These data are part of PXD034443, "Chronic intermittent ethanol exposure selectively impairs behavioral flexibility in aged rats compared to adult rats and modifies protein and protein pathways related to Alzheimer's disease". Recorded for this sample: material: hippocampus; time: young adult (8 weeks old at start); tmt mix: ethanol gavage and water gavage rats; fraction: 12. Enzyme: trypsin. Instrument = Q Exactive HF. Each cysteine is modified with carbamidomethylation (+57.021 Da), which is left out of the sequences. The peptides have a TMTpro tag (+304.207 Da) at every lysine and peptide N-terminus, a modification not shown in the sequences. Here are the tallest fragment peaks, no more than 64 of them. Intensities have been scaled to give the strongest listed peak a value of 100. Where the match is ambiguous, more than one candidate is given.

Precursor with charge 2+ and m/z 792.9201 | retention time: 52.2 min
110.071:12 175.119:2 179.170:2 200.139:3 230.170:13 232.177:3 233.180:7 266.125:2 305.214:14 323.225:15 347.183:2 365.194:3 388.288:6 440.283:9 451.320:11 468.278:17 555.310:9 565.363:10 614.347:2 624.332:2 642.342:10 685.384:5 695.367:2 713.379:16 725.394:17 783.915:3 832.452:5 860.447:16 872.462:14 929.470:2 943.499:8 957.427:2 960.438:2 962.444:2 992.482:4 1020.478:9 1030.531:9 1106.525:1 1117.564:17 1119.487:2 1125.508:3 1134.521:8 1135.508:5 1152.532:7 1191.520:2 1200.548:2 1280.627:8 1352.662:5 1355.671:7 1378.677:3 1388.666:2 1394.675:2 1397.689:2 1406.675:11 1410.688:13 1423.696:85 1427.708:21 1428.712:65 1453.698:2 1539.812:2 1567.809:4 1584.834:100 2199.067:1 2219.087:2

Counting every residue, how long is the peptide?
It has 8 residues.

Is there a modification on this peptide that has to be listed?
No modification to report.

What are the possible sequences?
YSSAFCNK
P(correct): 99%

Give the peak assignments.
451.320: y1+
565.363: y2+
725.394: y3+
872.462: y4+
943.499: y5+
1030.531: y6+
1117.564: y7+
468.278: b1+
555.310: b2+
642.342: b3+
713.379: b4+
860.447: b5+
1020.478: b6+
1134.521: b7+
624.332: b3-H2O+
695.367: b4-H2O+
440.283: a1+
614.347: a3+
685.384: a4+
832.452: a5+
992.482: a6+
1106.525: a7+
783.915: prec-H2O++
1584.834: prec+
305.214: cleaved tag

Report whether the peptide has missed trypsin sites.
There are none.

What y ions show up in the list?
y1, y2, y3, y4, y5, y6 and y7.